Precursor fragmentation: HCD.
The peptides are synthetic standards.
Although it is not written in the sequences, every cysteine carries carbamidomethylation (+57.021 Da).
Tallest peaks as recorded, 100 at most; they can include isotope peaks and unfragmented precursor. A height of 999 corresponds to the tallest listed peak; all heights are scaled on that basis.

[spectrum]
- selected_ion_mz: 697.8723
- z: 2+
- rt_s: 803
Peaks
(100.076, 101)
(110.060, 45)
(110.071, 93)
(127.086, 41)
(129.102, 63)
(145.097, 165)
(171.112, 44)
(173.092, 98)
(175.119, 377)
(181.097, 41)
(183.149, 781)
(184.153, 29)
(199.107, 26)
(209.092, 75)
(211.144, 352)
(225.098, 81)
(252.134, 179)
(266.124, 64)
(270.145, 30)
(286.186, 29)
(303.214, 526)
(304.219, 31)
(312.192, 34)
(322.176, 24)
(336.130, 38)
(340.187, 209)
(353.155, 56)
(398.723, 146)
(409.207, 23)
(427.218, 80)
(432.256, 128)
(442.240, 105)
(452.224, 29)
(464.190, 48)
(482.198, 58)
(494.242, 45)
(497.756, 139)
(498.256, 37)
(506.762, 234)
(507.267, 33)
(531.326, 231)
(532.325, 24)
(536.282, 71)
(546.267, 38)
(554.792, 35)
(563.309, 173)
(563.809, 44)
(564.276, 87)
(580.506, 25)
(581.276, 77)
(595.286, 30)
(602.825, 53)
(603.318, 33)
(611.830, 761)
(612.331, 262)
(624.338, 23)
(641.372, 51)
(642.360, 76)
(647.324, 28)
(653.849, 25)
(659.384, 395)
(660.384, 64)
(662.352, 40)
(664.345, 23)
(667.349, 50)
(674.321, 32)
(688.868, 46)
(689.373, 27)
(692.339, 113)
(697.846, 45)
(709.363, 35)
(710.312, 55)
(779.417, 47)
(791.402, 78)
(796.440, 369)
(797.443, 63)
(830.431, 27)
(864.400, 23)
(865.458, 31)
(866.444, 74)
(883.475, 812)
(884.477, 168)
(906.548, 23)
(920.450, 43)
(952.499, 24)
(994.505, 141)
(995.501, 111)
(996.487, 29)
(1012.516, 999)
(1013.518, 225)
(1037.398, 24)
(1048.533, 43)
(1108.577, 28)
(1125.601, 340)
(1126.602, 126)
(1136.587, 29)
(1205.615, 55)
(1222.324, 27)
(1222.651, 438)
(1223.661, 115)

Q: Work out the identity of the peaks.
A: 175.12 is y_1 +R; 303.21 is y_2 +K; 432.26 is y_3 +E; 531.33 is y_4 +V; 659.38 is y_5 +Q; 796.44 is y_6 +H; 398.72 is y_6++; 883.48 is y_7 +S; 442.24 is y_7++; 1012.52 is y_8 +E; 506.76 is y_8++; 1125.60 is y_9 +I; 563.31 is y_9++; 1222.65 is y_10 +P; 611.83 is y_10++; 662.35 is y_11++ +T; 173.09 is b_2 +AT; 270.15 is b_3 +P; 286.19 is y_2-NH3; 641.37 is y_5-H2O; 642.36 is y_5-NH3; 779.42 is y_6-NH3; 865.46 is y_7-H2O; 866.44 is y_7-NH3; 994.51 is y_8-H2O; 497.76 is y_8-H2O++; 1108.58 is y_9-NH3; 554.79 is y_9-NH3++; 602.83 is y_10-H2O++; 603.32 is y_10-NH3++; 252.13 is b_3-H2O; 145.10 is a_2; 688.87 is prec-H2O++; 171.11 is int(TP-CO); 181.10 is int(TP-H2O); 183.15 is int(PI-CO); 199.11 is int(TP); 211.14 is int(PI); 225.10 is int(SH); 266.12 is int(HQ); 312.19 is int(TPI); 322.18 is int(PIE-H2O); 340.19 is int(PIE); 353.16 is int(SHQ); 427.22 is int(PIES); 452.22 is int(SHQV); 482.20 is int(ESHQ); 564.28 is int(PIESH); 692.34 is int(PIESHQ); 110.07 is imm H; 184.15 is int(PI-CO) M+1; 304.22 is y_2 M+1; 498.26 is y_8-H2O++ M+1; 507.27 is y_8++ M+1; 532.33 is y_4 M+1; 563.81 is y_9++ M+1; 612.33 is y_10++ M+1; 660.38 is y_5 M+1; 689.37 is prec-H2O++ M+1; 797.44 is y_6 M+1; 884.48 is y_7 M+1; 995.50 is y_8-H2O M+1; 1013.52 is y_8 M+1; 1126.60 is y_9 M+1; 1223.66 is y_10 M+1

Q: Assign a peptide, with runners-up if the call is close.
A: ATPIESHQVEKR (confident, 99%)

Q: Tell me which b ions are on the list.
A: b2 and b3.

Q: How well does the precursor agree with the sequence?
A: The expected m/z is 697.8730, making the error -1.0 ppm.